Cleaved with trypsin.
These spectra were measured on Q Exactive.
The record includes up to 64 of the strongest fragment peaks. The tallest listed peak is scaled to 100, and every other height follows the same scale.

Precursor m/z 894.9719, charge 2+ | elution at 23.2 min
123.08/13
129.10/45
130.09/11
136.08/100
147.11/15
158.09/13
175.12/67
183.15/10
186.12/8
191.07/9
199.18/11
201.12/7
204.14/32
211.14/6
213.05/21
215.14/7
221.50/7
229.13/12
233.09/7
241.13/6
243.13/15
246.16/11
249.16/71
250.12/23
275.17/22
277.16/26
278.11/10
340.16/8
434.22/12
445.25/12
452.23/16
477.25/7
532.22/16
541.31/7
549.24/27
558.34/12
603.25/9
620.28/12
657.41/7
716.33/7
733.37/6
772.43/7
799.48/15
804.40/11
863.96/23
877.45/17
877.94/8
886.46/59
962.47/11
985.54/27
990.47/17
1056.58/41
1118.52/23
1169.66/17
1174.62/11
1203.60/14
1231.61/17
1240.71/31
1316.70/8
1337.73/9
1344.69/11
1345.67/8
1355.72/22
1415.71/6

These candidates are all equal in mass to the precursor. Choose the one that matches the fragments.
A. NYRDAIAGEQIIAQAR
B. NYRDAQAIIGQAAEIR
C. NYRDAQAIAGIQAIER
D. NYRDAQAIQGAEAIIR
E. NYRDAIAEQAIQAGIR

A: NYRDAIAGEQIIAQAR. Matches among the b and y ions: 21 for A, 8 for B, 8 for C, 8 for D and 13 for E.

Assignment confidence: 99%
Identified fragments: 136.08 is Y immonium | 158.09 is y1-NH3 | 175.12 is y1 | 229.13 is y2-NH3 | 246.16 is y2 | 250.12 is a2 | 278.11 is b2 | 434.22 is b3 | 445.25 is y4 | 532.22 is b4-NH3 | 541.31 is y5-NH3 | 549.24 is b4 | 558.34 is y5 | 603.25 is b5-NH3 | 620.28 is b5 | 716.33 is b6-NH3 | 733.37 is b6 | 799.48 is y7 | 804.40 is b7 | 886.46 is precursor-NH3++ | 962.47 is a9 | 985.54 is y9 | 990.47 is b9 | 1056.58 is y10 | 1118.52 is b10 | 1169.66 is y11 | 1231.61 is b11 | 1240.71 is y12 | 1316.70 is a12 | 1337.73 is y13-H2O | 1344.69 is b12 | 1355.72 is y13 | 1415.71 is b13